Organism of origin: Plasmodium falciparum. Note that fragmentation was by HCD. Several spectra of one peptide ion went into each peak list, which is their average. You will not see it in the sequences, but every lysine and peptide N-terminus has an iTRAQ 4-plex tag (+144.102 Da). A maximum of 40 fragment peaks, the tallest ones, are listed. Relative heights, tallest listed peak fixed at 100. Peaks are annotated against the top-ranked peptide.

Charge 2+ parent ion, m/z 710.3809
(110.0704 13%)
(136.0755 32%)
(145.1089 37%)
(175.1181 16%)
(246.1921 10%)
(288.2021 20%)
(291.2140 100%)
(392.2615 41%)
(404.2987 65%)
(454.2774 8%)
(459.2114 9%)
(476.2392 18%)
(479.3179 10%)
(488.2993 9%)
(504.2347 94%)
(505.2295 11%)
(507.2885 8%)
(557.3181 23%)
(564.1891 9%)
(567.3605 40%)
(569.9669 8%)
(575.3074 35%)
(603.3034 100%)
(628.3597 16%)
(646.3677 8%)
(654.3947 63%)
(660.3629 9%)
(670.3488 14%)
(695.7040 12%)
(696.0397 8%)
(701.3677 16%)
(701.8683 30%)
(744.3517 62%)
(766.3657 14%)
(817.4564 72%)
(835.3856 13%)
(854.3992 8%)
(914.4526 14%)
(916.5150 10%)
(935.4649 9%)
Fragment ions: y1 (291.2140) | y2 (404.2987) | y3 (567.3605) | y4 (654.3947) | y5 (817.4564) | b3 (504.2347) | b4 (603.3034) | b5 (766.3657) | b6-H2O (835.3856) | a3 (476.2392) | a4 (575.3074) | precursor-H2O^2+ (701.3677) | precursor-NH3^2+ (701.8683) | immonium Y (136.0755) | tag ion (145.1089) | b3 iso1 (505.2295)
Shortlist:
- MNNVYSYLK | 99%
Molecular formula: C59[13C]6H102N14[15N]2O17S; Calculated monoisotopic mass: 1418.7472 Da; Matched intensity: 68%; Backbone bonds with an ion: 6 of 8